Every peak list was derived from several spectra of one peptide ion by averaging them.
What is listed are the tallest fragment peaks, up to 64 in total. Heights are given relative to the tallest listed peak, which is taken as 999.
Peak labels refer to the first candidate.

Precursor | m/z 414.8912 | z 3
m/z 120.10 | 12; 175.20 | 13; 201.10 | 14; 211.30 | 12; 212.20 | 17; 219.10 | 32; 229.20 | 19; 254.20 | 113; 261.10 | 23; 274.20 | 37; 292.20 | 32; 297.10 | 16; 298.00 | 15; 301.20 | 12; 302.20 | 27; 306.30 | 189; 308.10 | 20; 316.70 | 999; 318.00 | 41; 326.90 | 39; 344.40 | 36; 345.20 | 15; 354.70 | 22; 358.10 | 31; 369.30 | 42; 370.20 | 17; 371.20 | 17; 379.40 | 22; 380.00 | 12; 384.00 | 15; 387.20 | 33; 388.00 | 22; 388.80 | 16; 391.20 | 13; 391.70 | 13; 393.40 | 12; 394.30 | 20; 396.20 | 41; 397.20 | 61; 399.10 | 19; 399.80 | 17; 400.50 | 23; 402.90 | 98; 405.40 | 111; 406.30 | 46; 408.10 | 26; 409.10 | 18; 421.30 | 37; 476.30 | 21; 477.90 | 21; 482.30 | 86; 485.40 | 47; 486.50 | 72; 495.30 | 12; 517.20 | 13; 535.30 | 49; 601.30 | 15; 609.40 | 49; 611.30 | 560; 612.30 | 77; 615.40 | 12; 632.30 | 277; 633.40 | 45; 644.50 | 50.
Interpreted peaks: y2+ +VR = 274.20, y3+ +F = 421.30, y5+ +PN = 632.30, y5++ = 316.70, b2+ +RP = 254.20, b3+ +D = 369.30, b4+ +L = 482.30, b5+ +E = 611.30, b5++ = 306.30, b6++ +P = 354.70, b8++ +NF = 485.40, b7-H2O++ = 402.90, b5+ isotope = 612.30, y5+ isotope = 633.40
Sequence: RPDLEPNFVR
Reliability: near certain, 99%
Other contenders: none close
PTMs: none | Molecular formula: C55H87N17O16 | Calculated monoisotopic mass: 1241.6517 Da | Cleavages seen: 7 of 9 | Protein: FACT complex subunit spt16 (spt16, O94267) | Stretches of unproven order: R1-P2, V9-R10

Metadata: Material from Schizosaccharomyces pombe was analysed. Fragment ions were generated by CID. Fragment m/z values are accurate only to about 0.5.